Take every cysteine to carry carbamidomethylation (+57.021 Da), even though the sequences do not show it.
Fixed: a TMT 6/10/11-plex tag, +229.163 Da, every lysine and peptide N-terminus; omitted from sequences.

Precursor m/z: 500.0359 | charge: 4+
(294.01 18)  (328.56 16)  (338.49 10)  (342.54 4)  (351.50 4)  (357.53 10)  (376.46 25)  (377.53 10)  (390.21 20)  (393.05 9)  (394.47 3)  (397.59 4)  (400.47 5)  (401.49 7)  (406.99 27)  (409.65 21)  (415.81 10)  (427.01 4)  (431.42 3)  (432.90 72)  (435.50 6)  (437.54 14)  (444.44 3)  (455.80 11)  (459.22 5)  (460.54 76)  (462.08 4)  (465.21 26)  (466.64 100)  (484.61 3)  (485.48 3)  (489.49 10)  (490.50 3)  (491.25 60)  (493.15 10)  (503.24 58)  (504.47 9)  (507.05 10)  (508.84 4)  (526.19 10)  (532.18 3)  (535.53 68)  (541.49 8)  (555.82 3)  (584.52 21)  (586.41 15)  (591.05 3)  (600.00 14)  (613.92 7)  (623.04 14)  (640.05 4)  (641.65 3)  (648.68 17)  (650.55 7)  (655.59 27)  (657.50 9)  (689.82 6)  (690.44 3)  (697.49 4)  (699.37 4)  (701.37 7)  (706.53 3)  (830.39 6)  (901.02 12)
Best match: TTAPTEGKS[Phospho]PLK
Certainty: confident
Other possibilities: n/a
PTMs: phosphorylation on S9
Molecular formula: C77[13C]12H153N17[15N]3O28P
Calculated monoisotopic mass: 1996.1214 Da
Backbone bonds with an ion: 7 of 11
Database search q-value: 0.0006
Assignments: y1 at 376.46, y6+++ at 390.21, b6++ at 415.81, y7+++ at 432.90, y8+++ or y9-H3PO4+++ at 466.64, y2 at 489.49, y2 isotope at 490.50, b3 at 503.24, y5-H3PO4++ at 507.05, y6-H3PO4++ at 535.53, y6++ at 584.52, y3 at 586.41, y7-H3PO4++ at 600.00, b8++ at 623.04, y8-H3PO4++ at 650.55, b9-H3PO4++ at 657.50, b5 at 701.37, b6 at 830.39

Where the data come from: Origin (species): Homo sapiens. Recorded for this sample: strain: HEK293T; material: cells; extract: phosphopeptide enrichment (Fe-NTA); fraction: 6. Protease for the digest: trypsin. Acquisition: CID on Orbitrap Fusion Lumos. The fragment scans are low resolution (about ±0.5 m/z).